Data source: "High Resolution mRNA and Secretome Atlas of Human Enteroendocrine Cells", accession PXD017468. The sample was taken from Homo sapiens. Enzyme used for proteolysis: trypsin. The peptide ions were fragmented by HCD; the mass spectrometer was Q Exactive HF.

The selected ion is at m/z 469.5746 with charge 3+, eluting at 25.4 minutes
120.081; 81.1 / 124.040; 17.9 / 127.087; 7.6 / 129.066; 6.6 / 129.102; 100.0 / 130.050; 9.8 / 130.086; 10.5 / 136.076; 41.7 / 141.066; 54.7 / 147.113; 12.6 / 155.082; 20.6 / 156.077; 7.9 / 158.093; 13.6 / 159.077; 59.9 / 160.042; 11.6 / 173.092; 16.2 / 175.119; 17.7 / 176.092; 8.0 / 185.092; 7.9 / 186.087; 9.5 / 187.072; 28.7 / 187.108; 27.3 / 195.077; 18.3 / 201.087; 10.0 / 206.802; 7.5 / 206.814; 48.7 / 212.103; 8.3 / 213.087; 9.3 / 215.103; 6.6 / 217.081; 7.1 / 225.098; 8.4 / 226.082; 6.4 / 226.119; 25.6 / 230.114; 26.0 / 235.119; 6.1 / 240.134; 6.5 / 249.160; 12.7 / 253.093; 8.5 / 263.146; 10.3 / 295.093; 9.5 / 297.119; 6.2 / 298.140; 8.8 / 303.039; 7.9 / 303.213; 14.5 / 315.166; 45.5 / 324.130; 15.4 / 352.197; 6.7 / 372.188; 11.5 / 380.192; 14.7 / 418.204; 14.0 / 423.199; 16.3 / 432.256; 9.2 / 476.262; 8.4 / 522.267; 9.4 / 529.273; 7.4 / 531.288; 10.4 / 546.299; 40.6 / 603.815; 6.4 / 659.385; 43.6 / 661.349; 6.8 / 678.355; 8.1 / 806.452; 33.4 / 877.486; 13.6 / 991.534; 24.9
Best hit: GETQNAFLNERK
Confidence in the match: 99%
Theoretical neutral mass: 1405.6950 Da
Precursor mass error: +5.0 ppm
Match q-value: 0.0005
Precursor neutral mass: 1405.702 Da
Peptide ends: one end was not made by the enzyme
Residues whose order the peaks leave open: G1-E2, T3-Q4
Marked peaks: y1 at 147.113, y2 at 303.213, y3 at 432.256, y4 at 546.299, y5 at 659.385, y6 at 806.452, y7 at 877.486, y8 at 991.534, b2 at 187.072, y1-H2O at 129.102, y1-NH3 at 130.086, y4-NH3 at 529.273, a2 at 159.077, imm. F at 120.081